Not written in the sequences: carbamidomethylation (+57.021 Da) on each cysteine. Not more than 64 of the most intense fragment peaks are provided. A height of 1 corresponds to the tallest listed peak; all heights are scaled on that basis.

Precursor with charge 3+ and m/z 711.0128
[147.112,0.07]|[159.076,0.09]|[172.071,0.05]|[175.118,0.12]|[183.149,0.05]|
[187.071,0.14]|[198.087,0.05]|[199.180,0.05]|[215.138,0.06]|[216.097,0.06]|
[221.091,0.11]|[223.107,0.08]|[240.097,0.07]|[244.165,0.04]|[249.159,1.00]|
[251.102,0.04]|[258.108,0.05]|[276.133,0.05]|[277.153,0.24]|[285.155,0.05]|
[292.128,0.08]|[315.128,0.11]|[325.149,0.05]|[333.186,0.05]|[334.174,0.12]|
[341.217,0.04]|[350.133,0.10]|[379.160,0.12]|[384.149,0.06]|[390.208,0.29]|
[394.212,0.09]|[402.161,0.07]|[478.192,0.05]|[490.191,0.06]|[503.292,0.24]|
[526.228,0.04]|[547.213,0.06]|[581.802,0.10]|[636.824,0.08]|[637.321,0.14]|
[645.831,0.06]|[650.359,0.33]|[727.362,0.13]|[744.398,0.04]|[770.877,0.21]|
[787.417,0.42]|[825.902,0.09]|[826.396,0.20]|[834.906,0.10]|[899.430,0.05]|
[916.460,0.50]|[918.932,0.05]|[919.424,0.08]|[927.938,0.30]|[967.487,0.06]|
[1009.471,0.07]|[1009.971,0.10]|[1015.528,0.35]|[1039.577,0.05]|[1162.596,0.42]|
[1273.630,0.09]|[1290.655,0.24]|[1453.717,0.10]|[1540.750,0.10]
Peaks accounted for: 159.076 internal GT, 175.118 y(1), 187.071 internal GE, 198.087 internal QS-H2O, 216.097 internal QS, 221.091 internal YG, 223.107 internal SY-CO, 240.097 internal EQ-H2O, 249.159 a(2), 251.102 internal SY, 258.108 internal EQ, 276.133 internal QF, 277.153 b(2), 292.128 internal YQ, 315.128 internal GEQ, 333.186 y(3), 334.174 b(3), 350.133 internal YGE, 379.160 internal QSY, 390.208 y(4), 394.212 y(7)++, 402.161 internal GEQS, 478.192 internal YGEQ, 503.292 y(5), 526.228 internal SYQF, 581.802 y(10)++, 636.824 y(11)-H2O++, 637.321 y(11)-NH3++, 645.831 y(11)++, 650.359 y(6), 727.362 y(12)++, 770.877 y(13)++, 787.417 y(7), 825.902 y(14)-H2O++, 826.396 y(14)-NH3++, 834.906 y(14)++, 899.430 y(15)++, 916.460 y(8), 918.932 y(16)-H2O++, 919.424 b(16)-H2O++, 927.938 y(16)++, 1009.471 y(17)++, 1009.971 y(17)++ isotope, 1015.528 y(9), 1162.596 y(10), 1273.630 y(11)-NH3, 1290.655 y(11), 1453.717 y(12), 1540.750 y(13)
Suggested sequence: LYGEQSYQFVEHFLGGTR
Estimated confidence: 99%
Elemental formula: C98H139N25O29
Calculated mass: 2130.0171 Da
Explained intensity: 91%
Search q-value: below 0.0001
Source protein: Serpin B6 (LOC115569725, A0A671Z396)
Protein positions: 137-154
Measured neutral mass: 2130.017 Da
Residues whose order the peaks leave open: G16-T17

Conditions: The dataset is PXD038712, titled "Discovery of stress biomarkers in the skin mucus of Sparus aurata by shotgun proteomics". Species: Sparus aurata. The sample: material: skin mucus; treatment: hypoxia. Proteolysis was carried out with trypsin. MS/MS acquired on Q Exactive.